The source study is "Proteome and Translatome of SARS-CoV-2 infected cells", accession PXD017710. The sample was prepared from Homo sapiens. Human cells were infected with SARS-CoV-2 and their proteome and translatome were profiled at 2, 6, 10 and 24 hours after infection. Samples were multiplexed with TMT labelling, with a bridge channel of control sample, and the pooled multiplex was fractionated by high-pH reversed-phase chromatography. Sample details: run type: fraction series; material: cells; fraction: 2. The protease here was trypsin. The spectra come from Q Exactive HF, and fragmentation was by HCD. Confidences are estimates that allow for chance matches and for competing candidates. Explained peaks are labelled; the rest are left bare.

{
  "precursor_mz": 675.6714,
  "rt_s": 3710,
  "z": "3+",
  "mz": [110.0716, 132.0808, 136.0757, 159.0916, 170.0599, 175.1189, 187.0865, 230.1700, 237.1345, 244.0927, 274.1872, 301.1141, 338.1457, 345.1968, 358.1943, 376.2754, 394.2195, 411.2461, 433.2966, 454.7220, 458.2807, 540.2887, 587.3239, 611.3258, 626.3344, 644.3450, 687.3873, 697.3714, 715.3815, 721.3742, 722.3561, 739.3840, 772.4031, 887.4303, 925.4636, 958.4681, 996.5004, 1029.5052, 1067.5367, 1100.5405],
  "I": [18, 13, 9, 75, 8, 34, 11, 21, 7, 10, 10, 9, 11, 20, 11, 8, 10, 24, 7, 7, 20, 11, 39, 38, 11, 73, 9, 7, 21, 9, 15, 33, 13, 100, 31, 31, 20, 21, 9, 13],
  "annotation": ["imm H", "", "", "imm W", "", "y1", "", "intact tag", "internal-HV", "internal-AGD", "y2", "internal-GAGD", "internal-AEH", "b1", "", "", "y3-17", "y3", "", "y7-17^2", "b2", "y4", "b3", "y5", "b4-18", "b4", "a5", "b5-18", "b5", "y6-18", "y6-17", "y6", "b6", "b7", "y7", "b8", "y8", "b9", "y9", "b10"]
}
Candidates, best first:
1. (tmt)-DLEGAGDAAAWQAEHVR [99%]
Precursor error: +0.5 ppm; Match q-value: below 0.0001